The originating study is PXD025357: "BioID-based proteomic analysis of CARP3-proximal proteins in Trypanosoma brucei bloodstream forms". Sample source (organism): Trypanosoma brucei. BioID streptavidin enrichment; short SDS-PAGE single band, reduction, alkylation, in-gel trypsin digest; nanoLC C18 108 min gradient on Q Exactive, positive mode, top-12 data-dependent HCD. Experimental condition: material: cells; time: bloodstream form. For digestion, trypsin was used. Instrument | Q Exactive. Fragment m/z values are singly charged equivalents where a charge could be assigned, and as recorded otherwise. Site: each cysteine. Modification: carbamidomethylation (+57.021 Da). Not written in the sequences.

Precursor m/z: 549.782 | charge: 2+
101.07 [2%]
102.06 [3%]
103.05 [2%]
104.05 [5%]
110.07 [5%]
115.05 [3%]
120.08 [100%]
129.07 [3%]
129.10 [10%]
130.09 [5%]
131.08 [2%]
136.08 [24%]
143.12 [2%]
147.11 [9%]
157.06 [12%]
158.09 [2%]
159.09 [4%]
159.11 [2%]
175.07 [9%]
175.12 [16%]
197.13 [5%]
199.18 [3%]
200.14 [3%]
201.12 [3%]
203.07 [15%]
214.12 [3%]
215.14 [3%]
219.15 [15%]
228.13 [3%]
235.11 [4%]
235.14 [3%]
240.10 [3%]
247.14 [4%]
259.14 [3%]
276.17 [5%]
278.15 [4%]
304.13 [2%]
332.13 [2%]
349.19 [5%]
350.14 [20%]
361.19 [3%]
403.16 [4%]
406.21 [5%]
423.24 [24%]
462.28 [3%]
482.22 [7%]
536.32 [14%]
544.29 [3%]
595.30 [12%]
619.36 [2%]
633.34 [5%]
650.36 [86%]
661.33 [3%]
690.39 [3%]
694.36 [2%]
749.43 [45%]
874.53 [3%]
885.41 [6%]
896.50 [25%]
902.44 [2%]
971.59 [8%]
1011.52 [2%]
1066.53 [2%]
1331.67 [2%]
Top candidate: SDFVNIFTR
Chance of being right: 0.99
Calculated monoisotopic mass: 1097.5506 Da
Matched intensity: 68%
Backbone bonds with an ion: 8 of 8
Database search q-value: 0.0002
From protein: DAGKc domain-containing protein (Tb07.27M11.420, Q57WS6)
Location: 700-708
Species: Trypanosoma brucei
Stretches of unproven order: none
Fragment ions:
* 175.12 = y1
* 276.17 = y2
* 423.24 = y3
* 536.32 = y4
* 650.36 = y5
* 749.43 = y6
* 896.50 = y7
* 1011.52 = y8
* 203.07 = b2
* 350.14 = b3
* 158.09 = y1-NH3
* 259.14 = y2-NH3
* 406.21 = y3-NH3
* 633.34 = y5-NH3
* 332.13 = b3-H2O
* 175.07 = a2
* 200.14 = internal NI-CO
* 214.12 = internal VN
* 219.15 = internal FV-CO
* 228.13 = internal NI
* 247.14 = internal FV
* 361.19 = internal FVN
* 120.08 = imm. F